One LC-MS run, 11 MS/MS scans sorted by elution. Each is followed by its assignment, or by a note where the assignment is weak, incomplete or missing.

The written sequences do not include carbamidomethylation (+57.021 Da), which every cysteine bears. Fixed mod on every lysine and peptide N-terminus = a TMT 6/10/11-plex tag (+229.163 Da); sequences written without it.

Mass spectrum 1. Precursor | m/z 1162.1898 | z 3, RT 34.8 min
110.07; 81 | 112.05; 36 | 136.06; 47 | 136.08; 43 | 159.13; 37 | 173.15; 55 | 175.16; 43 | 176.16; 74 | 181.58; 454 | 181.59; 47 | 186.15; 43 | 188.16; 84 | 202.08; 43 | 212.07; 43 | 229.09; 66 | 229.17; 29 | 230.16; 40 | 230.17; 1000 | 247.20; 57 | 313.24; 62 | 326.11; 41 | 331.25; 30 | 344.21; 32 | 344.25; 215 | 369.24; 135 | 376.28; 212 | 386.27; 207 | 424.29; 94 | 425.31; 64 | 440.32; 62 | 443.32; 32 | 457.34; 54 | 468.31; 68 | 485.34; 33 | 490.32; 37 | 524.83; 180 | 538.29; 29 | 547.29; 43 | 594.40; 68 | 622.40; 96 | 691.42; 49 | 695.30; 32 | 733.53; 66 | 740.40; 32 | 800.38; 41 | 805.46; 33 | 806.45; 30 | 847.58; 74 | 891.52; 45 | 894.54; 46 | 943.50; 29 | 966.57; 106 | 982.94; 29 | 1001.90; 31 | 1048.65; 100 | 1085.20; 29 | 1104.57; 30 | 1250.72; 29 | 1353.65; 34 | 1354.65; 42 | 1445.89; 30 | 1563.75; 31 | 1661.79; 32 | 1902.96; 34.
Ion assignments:
376.28  y1 +K
733.53  y2 +K
847.58  y3 +N
424.29  y3^2
1048.65  y5 +SN
524.83  y5^2
1250.72  y7 +SD
386.27  b1 +R
485.34  b2 +V
622.40  b3 +H
468.31  b2-NH3
691.42  b4-H2O
805.46  b5-H2O
806.45  b5-NH3
547.29  b8-H3PO4^2
457.34  a2
594.40  a3
110.07  imm H
136.08  imm Y
230.17  tag ion
Top candidate: RVHSNSS[Phospho]NY[Phospho]NNNNNNNSDSNNKK picked at isotope +2 (very low); RVHSNS[Phospho]SNY[Phospho]NNNNNNNSDSNNKK picked at isotope +2 (very low); RVHS[Phospho]NSSNY[Phospho]NNNNNNNSDSNNKK picked at isotope +2 (very low); RVHS[Phospho]NS[Phospho]SNYNNNNNNN[Deamidated]SDSNNKK picked at isotope +1 (very low)
Precursor neutral mass: 3483.548 Da (M+2 peak)

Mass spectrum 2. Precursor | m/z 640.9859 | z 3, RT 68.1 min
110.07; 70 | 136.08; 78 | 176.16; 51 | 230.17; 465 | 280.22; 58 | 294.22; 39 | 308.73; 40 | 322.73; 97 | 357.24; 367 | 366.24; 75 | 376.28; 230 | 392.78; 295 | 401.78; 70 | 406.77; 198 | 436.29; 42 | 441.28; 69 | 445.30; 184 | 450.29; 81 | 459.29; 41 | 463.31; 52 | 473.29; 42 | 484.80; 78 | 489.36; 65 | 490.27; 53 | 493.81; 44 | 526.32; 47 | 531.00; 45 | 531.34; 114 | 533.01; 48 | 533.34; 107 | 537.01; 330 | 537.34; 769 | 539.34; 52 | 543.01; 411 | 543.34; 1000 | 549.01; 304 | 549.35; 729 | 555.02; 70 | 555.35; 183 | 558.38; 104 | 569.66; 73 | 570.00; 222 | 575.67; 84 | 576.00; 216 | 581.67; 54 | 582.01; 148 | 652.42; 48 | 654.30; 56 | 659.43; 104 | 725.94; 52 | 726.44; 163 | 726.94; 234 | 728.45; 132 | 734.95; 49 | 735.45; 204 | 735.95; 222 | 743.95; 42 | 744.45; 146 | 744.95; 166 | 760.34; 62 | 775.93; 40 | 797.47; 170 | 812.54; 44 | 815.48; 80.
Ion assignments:
376.28  y1 +K
294.22  b1^2 +K
322.73  b2^2 +G
445.30  y2-H3PO4
558.38  y3-H3PO4
659.43  y4-H3PO4
357.24  b3-H3PO4^2
812.54  b4-H3PO4
406.77  b4-H3PO4^2
450.29  b5-H3PO4^2
490.27  b5-H2O^2
230.17  tag ion
Top candidate: KGS[Phospho]VSS[Phospho]TIS[Phospho]K (very low); KGS[Phospho]VS[Phospho]STIS[Phospho]K (very low); KGS[Phospho]VSS[Phospho]T[Phospho]ISK (very low); KGS[Phospho]VS[Phospho]ST[Phospho]ISK (very low)
Too few site-determining ions to place the modification firmly.
Protein: Peroxiredoxin (PF3D7_1027300, Q8IJD0); Precursor neutral mass: 1919.936 Da

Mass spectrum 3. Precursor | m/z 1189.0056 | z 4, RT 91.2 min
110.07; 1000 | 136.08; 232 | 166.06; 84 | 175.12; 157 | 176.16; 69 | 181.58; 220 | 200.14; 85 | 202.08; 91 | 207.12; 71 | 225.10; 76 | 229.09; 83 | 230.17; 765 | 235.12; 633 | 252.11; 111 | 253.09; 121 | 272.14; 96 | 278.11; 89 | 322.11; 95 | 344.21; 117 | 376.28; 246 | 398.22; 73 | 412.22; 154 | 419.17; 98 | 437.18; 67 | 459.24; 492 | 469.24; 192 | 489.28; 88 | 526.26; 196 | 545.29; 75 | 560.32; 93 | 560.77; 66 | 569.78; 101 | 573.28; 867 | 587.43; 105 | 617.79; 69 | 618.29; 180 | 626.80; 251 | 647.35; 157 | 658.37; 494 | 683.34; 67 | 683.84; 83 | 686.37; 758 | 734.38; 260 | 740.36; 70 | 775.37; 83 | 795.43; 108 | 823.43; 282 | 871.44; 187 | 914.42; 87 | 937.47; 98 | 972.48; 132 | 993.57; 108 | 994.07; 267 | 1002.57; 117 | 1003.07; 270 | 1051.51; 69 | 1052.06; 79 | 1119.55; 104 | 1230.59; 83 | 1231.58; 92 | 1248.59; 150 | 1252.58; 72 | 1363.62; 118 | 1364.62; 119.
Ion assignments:
175.12  y1 +R
489.28  y4 +SIN
560.32  y5 +A
647.35  y6 +S
734.38  y7 +S
871.44  y8 +H
972.48  y9 +T
1119.55  y10 +F
1248.59  y11 +E
1363.62  y12 +D
344.21  b1 +N
459.24  b2 +D
573.28  b3 +N
686.37  b4 +I
823.43  b5 +H
412.22  b5^2
937.47  b6 +N
469.24  b6^2
1051.51  b7 +N
526.26  b7^2
569.78  b8^2 +S
1252.58  b9 +N
626.80  b9^2
683.34  b10^2 +I
740.36  b11^2 +N
272.14  y2-NH3
1230.59  y11-H2O
914.42  y17-NH3^2
560.77  b8-H2O^2
617.79  b9-H2O^2
618.29  b9-NH3^2
545.29  a3
658.37  a4
795.43  a5
202.08  internal NS
207.12  internal PH-CO
225.10  internal HS
229.09  internal NN
235.12  internal PH
252.11  internal HN
253.09  internal HD
278.11  internal YN
110.07  imm H
136.08  imm Y
230.17  tag ion
683.84  b10^2 M+1
1231.58  y11-H2O M+1
1364.62  y12 M+1
Top candidate: NDNIHNNSNINS[Phospho]YNIY[Phospho]PHS[Phospho]DISSVAHDEFTHSSASINR (very low); NDNIHNNSNINS[Phospho]YNIY[Phospho]PHSDISS[Phospho]VAHDEFTHSSASINR (very low); NDNIHNNSNINS[Phospho]YNIY[Phospho]PHSDIS[Phospho]SVAHDEFTHSSASINR (very low); NDNIHNNSNINS[Phospho]Y[Phospho]NIYPHS[Phospho]DISSVAHDEFTHSSASINR (very low)
Too few site-determining ions to place the modification firmly.
Precursor neutral mass: 4751.993 Da

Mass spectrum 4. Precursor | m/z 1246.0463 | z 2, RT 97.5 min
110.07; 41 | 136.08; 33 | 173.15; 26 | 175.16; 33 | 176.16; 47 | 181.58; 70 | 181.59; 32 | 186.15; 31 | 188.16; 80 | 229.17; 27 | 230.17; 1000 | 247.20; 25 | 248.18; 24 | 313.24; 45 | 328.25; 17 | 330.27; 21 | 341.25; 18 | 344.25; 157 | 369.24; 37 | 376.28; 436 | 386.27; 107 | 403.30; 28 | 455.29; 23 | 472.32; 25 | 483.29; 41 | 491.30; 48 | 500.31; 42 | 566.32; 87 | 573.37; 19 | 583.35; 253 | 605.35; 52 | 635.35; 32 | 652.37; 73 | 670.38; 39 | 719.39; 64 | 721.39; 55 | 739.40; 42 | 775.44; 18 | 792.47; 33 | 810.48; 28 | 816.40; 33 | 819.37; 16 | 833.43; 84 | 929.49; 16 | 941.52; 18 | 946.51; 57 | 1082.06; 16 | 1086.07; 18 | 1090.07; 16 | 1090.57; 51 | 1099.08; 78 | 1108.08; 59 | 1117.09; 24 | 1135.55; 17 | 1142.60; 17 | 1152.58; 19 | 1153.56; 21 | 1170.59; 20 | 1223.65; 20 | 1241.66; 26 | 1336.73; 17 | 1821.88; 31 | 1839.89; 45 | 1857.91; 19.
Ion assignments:
376.28  y1 +K
491.30  y2 +D
605.35  y3 +N
719.39  y4 +N
833.43  y5 +N
946.51  y6 +I
386.27  b1 +R
500.31  b2 +N
816.40  y5-NH3
929.49  y6-NH3
1142.60  y8-NH3
483.29  b2-NH3
583.35  b3-H3PO4
670.38  b4-H3PO4
472.32  a2
230.17  tag ion
Top candidate: RNT[Phospho]SS[Phospho]VMS[Phospho]NVINNNDK (low); RNTS[Phospho]S[Phospho]VMS[Phospho]NVINNNDK (very low)
Too few site-determining ions to place the modification firmly.
Protein: SNF2 helicase, putative (PF3D7_0624600, C6KT82); Precursor neutral mass: 2490.078 Da

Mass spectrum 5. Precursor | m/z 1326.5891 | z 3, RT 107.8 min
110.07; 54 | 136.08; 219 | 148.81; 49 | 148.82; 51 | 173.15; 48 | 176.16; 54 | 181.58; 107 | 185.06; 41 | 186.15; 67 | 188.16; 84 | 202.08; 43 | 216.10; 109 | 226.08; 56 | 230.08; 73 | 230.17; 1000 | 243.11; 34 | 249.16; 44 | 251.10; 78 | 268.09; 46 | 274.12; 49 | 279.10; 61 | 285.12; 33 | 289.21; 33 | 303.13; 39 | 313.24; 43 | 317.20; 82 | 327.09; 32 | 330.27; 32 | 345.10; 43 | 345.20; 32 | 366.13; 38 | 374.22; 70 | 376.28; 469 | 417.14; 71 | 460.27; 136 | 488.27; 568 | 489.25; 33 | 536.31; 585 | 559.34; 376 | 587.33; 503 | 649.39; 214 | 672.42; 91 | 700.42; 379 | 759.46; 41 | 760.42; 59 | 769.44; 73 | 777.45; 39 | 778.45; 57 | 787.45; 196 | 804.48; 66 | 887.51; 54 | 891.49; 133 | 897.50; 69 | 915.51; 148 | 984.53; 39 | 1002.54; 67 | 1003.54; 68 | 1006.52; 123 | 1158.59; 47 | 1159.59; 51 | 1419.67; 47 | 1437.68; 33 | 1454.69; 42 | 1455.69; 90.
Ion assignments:
376.28  y1 +K
536.31  y2 +C
649.39  y3 +I
777.45  y4 +Q
891.49  y5 +N
1006.52  y6 +D
317.20  b1 +S
374.22  b2 +G
488.27  b3 +N
587.33  b4 +V
700.42  b5 +L
787.45  b6 +S
915.51  b7 +Q
1002.54  b8 +S
1454.69  b12
760.42  y4-NH3
769.44  b6-H2O
897.50  b7-H2O
984.53  b8-H2O
1158.59  b10-H2O
1437.68  b12-NH3
289.21  a1
460.27  a3
559.34  a4
672.42  a5
759.46  a6
887.51  a7
202.08  internal ND-CO
216.10  internal SQ
230.08  internal ND
243.11  internal NQ
251.10  internal SY
279.10  internal YD
285.12  internal SQS-H2O
303.13  internal SQS
345.10  internal DND
366.13  internal SYD
136.08  imm Y
230.17  tag ion
778.45  y4 M+1
1003.54  b8 M+1
1159.59  b10-H2O M+1
1455.69  b12 M+1
Top candidate: SGNVLSQSSSYDYITNS[Phospho]DGNDNDDIDNQICK picked at isotope +1 (very low); SGNVLSQSSSYDY[Phospho]ITNSDGNDNDDIDNQICK picked at isotope +1 (very low); SGNVLSQSSSYDYIT[Phospho]NSDGNDNDDIDNQICK picked at isotope +1 (very low); SGNVLSQSS[Phospho]SYDYITNSDGNDNDDIDNQICK picked at isotope +1 (very low)
Too few site-determining ions to place the modification firmly.
Protein: Trafficking protein particle complex subunit 8, putative (PF3D7_0505100, Q8I451); Precursor neutral mass: 3976.745 Da (M+1 peak)

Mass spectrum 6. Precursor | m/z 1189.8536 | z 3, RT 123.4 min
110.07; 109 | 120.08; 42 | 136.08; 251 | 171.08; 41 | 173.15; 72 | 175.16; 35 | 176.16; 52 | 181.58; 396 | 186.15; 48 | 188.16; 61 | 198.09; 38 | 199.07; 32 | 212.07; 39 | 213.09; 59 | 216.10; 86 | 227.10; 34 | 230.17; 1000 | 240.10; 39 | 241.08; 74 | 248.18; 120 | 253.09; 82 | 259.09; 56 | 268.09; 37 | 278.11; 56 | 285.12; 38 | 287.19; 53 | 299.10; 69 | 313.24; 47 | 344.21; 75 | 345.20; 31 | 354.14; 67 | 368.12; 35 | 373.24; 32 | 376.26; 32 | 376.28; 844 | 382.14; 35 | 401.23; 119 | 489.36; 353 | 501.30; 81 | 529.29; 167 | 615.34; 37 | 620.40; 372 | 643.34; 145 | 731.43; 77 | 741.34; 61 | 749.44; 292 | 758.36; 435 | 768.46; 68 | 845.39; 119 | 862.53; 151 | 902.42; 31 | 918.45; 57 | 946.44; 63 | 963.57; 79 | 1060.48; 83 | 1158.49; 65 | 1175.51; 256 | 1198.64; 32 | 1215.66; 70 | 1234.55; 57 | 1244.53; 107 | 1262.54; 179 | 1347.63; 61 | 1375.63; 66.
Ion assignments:
376.28  y1 +K
489.36  y2 +L
620.40  y3 +M
749.44  y4 +E
862.53  y5 +L
963.57  y6 +T
287.19  b1 +G
401.23  b2 +N
529.29  b3 +Q
643.34  b4 +N
758.36  b5 +D
845.39  b6 +S
946.44  b7 +T
1060.48  b8 +N
1175.51  b9 +D
1262.54  b10 +S
1375.63  b11 +I
731.43  y4-H2O
741.34  b5-NH3
1158.49  b9-NH3
1244.53  b10-H2O
373.24  a2
501.30  a3
615.34  a4
918.45  a7
1234.55  a10
1347.63  a11
198.09  internal TN-H2O
216.10  internal TN
278.11  internal YN
136.08  imm Y
230.17  tag ion
Top candidate: GNQNDSTNDSIYNTSSNNS[Phospho]S[Phospho]NTLEMLK picked at isotope +1 (very low); GNQNDSTNDSIYNTS[Phospho]SNNSS[Phospho]NTLEMLK picked at isotope +1 (very low); GNQNDSTNDSIYNTSS[Phospho]NNSS[Phospho]NTLEMLK picked at isotope +1 (very low); GNQNDSTNDSIYNTS[Phospho]SNNS[Phospho]SNTLEMLK picked at isotope +1 (very low)
Too few site-determining ions to place the modification firmly.
Precursor neutral mass: 3566.539 Da (M+1 peak)

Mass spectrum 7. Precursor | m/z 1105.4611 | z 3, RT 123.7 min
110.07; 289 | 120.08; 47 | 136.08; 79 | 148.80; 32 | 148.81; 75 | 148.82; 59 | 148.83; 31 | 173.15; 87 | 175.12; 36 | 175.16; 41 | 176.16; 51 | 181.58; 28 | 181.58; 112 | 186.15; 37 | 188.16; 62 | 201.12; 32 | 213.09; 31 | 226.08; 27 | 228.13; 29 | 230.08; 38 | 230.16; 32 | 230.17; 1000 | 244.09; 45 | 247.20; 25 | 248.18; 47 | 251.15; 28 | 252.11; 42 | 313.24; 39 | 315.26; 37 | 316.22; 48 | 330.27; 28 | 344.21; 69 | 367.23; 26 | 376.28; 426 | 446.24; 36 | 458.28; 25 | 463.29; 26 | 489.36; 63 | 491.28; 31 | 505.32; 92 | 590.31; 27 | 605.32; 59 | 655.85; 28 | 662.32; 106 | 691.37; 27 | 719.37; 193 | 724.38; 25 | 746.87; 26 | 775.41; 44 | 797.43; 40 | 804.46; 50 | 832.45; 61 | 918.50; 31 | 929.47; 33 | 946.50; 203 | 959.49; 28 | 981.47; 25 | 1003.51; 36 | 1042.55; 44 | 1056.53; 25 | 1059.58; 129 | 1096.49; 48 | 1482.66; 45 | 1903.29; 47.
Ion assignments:
376.28  y1 +K
505.32  y2 +E
797.43  y4 +EY
344.21  b1 +N
491.28  b2 +F
605.32  b3 +N
719.37  b4 +N
832.45  b5 +I
946.50  b6 +N
1059.58  b7 +L
655.85  b9^2 +HN
981.47  y6-H3PO4
1096.49  y7-H3PO4
929.47  b6-NH3
1042.55  b7-NH3
590.31  b8-NH3^2
316.22  a1
463.29  a2
691.37  a4
804.46  a5
918.50  a6
226.08  internal NE-H2O
228.13  internal NI
244.09  internal NE
251.15  internal LH
252.11  internal HN
110.07  imm H
120.08  imm F
136.08  imm Y
230.17  tag ion
Top candidate: NFNNINLHNEVS[Phospho]S[Phospho]TFDS[Phospho]DEYEK (low); NFNNINLHNEVSS[Phospho]T[Phospho]FDS[Phospho]DEYEK (very low); NFNNINLHNEVS[Phospho]ST[Phospho]FDS[Phospho]DEYEK (very low)
Too few site-determining ions to place the modification firmly.
Protein: Uncharacterized protein (PF3D7_1415600, Q8ILU0); Precursor neutral mass: 3313.361 Da

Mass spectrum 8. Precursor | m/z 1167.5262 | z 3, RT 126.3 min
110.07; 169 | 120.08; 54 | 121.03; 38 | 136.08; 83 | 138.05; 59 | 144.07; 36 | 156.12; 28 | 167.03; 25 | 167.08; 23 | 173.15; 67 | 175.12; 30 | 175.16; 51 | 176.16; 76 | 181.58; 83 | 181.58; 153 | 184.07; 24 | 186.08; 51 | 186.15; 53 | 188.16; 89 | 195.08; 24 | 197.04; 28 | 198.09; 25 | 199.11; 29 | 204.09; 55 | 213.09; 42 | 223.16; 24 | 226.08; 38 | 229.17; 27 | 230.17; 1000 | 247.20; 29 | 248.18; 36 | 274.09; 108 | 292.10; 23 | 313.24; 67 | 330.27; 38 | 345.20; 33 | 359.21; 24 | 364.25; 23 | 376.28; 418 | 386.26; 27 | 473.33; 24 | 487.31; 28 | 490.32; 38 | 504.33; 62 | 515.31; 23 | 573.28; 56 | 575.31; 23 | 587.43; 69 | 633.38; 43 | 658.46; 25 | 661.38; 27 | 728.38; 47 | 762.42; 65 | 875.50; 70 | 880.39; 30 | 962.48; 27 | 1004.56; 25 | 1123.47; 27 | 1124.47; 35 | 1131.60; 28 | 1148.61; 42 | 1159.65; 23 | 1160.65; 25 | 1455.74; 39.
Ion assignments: no assignments
Top candidate: unidentified
Precursor neutral mass: 3499.557 Da

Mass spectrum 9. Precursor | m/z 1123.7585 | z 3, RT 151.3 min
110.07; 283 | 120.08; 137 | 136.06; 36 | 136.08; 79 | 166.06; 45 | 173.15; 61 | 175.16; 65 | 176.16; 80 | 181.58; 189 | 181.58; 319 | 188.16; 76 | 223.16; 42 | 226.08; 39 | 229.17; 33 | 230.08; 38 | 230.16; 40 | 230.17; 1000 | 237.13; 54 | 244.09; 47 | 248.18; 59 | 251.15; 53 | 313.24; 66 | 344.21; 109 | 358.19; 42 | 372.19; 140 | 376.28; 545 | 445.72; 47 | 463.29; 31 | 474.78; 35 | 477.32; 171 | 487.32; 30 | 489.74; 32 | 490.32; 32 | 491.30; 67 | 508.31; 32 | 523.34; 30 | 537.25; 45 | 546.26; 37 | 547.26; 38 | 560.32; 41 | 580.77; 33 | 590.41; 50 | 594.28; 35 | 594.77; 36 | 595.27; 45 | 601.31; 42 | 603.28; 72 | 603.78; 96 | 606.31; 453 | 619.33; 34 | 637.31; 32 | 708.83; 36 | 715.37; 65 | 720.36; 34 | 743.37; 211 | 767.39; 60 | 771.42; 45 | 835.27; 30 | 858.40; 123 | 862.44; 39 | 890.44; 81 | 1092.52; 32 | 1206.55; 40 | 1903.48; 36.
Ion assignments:
376.28  y1 +K
491.30  y2 +D
344.21  b1 +N
606.31  b3 +FD
743.37  b4 +H
372.19  b4^2
890.44  b5 +F
445.72  b5^2
560.32  y3-H3PO4
720.36  y4-H3PO4
537.25  b7-H3PO4^2
594.28  b8-H3PO4^2
463.29  a2
715.37  a4
862.44  a5
110.07  imm H
120.08  imm F
230.17  tag ion
594.77  b8-H3PO4^2 M+1
595.27  b8-H3PO4^2 M+2
Top candidate: NFDHFS[Phospho]NNLNEFTDNVS[Phospho]S[Phospho]CS[Phospho]DK (very low); NFDHFSNNLNEFT[Phospho]DNVS[Phospho]S[Phospho]CS[Phospho]DK (very low); NFDHFS[Phospho]NNLNEFT[Phospho]DNVSS[Phospho]CS[Phospho]DK (very low); NFDHFS[Phospho]NNLNEFT[Phospho]DNVS[Phospho]SCS[Phospho]DK (very low)
Too few site-determining ions to place the modification firmly.
Protein: Sodium/hydrogen exchanger (PF3D7_1303500, Q8IET0); Precursor neutral mass: 3368.254 Da

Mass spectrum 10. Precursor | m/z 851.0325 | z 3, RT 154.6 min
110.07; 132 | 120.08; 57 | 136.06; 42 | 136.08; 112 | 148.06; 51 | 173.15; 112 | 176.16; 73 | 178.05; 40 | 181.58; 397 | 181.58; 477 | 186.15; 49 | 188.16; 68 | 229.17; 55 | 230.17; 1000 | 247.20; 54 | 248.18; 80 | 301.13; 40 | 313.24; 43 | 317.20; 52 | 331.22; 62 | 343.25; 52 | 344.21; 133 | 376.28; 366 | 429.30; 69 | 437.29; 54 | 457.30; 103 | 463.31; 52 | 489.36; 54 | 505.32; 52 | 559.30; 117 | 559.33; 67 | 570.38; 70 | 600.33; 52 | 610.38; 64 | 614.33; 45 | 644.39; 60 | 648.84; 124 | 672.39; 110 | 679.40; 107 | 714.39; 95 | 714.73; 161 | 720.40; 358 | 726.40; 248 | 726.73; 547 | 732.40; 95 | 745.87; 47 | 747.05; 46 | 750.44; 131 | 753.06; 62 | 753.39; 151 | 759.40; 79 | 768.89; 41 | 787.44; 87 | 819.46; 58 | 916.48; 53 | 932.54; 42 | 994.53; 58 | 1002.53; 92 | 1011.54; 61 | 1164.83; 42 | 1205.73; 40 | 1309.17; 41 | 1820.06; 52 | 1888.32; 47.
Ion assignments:
376.28  y1 +K
463.31  y2 +S
610.38  y3 +F
331.22  b1 +T
559.30  b3 +NN
672.39  b4 +I
819.46  b5 +F
679.40  y4-H3PO4
750.44  y5-H3PO4
644.39  a4
120.08  imm F
230.17  tag ion
Top candidate: TNNIFS[Phospho]S[Phospho]NRS[Phospho]LAS[Phospho]FSK (fairly high)
Molecular formula: C92[13C]8H165N25[15N]2O42P4; Monoisotopic mass: 2550.0765 Da; Bonds covered: 7 of 15; Protein: Uncharacterized protein (PF3D7_0826900, C0H4Y1); Precursor neutral mass: 2550.076 Da

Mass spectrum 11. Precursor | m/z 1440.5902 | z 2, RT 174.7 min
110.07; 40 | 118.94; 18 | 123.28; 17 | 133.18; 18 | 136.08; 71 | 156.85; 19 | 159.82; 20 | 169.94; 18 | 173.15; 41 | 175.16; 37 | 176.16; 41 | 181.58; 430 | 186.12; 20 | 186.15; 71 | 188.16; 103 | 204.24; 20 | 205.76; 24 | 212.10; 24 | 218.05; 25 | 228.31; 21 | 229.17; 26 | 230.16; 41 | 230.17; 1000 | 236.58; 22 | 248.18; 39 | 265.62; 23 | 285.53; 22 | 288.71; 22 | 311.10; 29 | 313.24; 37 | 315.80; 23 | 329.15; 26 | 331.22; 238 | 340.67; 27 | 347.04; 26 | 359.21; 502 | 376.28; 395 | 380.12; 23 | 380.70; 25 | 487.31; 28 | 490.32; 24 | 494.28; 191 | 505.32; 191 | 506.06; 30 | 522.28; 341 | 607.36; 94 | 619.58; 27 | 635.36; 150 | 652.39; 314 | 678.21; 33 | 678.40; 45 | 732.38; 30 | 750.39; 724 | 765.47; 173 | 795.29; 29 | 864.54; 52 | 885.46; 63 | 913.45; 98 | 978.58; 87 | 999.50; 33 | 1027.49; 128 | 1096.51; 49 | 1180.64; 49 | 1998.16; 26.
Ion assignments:
376.28  y1 +K
505.32  y2 +E
652.39  y3 +F
765.47  y4 +L
864.54  y5 +V
978.58  y6 +N
1180.64  y8 +SD
359.21  b1 +E
522.28  b2 +Y
635.36  b3 +L
750.39  b4 +D
913.45  b5 +Y
1027.49  b6 +N
487.31  y2-H2O
732.38  b4-H2O
1096.51  b7-H3PO4
331.22  a1
494.28  a2
607.36  a3
885.46  a5
999.50  a6
329.15  internal DNV
136.08  imm Y
230.17  tag ion
Top candidate: EYLDYNS[Phospho]S[Phospho]S[Phospho]GDSDNVLFEK (fairly high)
Molecular formula: C110[13C]8H179N24[15N]2O51P3; Monoisotopic mass: 2879.1634 Da; Bonds covered: 13 of 18; Protein: Uncharacterized protein (PF3D7_0930800, C0H577); Precursor neutral mass: 2879.166 Da

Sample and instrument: The material is from Plasmodium falciparum 3D7. Recorded for this sample: strain: 3D7 DiCre PP7-HA:loxP; material: schizonts (saponin-lysed parasite pellet); medium: RPMI 1640 with Albumax II in human erythrocytes; extract: SMOAC phosphopeptide enrichment, basic reversed-phase fractionation; tmt channels: vehicle (DMSO) vs rapamycin-induced PP7 disruption, 5 each; fraction: fraction 4. The enzyme used for digestion was trypsin. Fragmentation by HCD; spectra measured on Orbitrap Eclipse.